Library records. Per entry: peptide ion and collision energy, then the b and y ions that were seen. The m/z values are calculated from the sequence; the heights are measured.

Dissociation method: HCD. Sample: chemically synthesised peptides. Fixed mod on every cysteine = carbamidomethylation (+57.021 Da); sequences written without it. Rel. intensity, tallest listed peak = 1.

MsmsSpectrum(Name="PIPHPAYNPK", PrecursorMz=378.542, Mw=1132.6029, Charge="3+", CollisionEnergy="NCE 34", ions=[(147.113, 0.221, "y(1)"), (211.144, 0.278, "b(2)"), (223.132, 0.034, "b(4)^2"), (244.166, 0.782, "y(2)"), (307.176, 0.024, "b(6)^2"), (308.197, 0.023, "b(3)"), (345.184, 0.188, "y(6)^2"), (358.208, 0.254, "y(3)"), (413.714, 0.091, "y(7)^2"), (445.256, 0.101, "b(4)"), (462.240, 0.017, "y(8)^2"), (521.272, 0.252, "y(4)"), (592.309, 0.324, "y(5)"), (613.346, 0.018, "b(6)"), (689.362, 1.000, "y(6)"), (776.409, 0.012, "b(7)"), (826.421, 0.033, "y(7)")])

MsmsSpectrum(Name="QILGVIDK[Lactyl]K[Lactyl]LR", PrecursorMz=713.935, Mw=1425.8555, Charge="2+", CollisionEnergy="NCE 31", ions=[(175.119, 0.291, "y(1)"), (242.150, 0.594, "b(2)"), (288.203, 0.088, "y(2)"), (355.234, 0.170, "b(3)"), (402.235, 0.014, "y(5)^2"), (412.255, 0.099, "b(4)"), (458.777, 0.089, "y(6)^2"), (488.319, 0.124, "y(3)"), (511.324, 0.052, "b(5)"), (593.364, 0.045, "y(9)^2"), (688.435, 0.266, "y(4)"), (739.435, 0.017, "b(7)"), (803.462, 0.545, "y(5)"), (916.546, 0.907, "y(6)"), (939.551, 0.004, "b(8)"), (1015.615, 0.240, "y(7)"), (1072.636, 1.000, "y(8)"), (1185.720, 0.945, "y(9)")])

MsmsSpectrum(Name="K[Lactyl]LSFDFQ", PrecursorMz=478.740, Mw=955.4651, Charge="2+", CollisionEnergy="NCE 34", ions=[(147.076, 1.000, "y(1)"), (294.145, 0.129, "y(2)"), (314.207, 0.533, "b(2)"), (401.239, 0.450, "b(3)"), (548.308, 0.066, "b(4)"), (663.335, 0.248, "b(5)")])

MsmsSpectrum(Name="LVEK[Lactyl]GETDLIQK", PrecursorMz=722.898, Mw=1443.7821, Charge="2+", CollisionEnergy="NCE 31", ions=[(147.113, 0.234, "y(1)"), (213.160, 0.717, "b(2)"), (275.171, 0.352, "y(2)"), (342.202, 0.187, "b(3)"), (388.255, 0.256, "y(3)"), (415.219, 0.010, "b(7)^2"), (423.732, 0.003, "y(7)^2"), (472.732, 0.003, "b(8)^2"), (501.340, 0.190, "y(4)"), (542.318, 0.110, "b(4)"), (552.301, 0.164, "y(9)^2"), (616.366, 0.129, "y(5)"), (616.822, 0.067, "y(10)^2"), (666.356, 0.026, "y(11)^2"), (717.414, 0.277, "y(6)"), (728.383, 0.017, "b(6)"), (829.430, 0.045, "b(7)"), (846.457, 0.108, "y(7)"), (903.478, 1.000, "y(8)"), (944.457, 0.055, "b(8)"), (1057.541, 0.031, "b(9)"), (1103.594, 0.375, "y(9)"), (1170.625, 0.008, "b(10)"), (1232.637, 0.480, "y(10)"), (1298.684, 0.003, "b(11)"), (1331.705, 0.015, "y(11)")])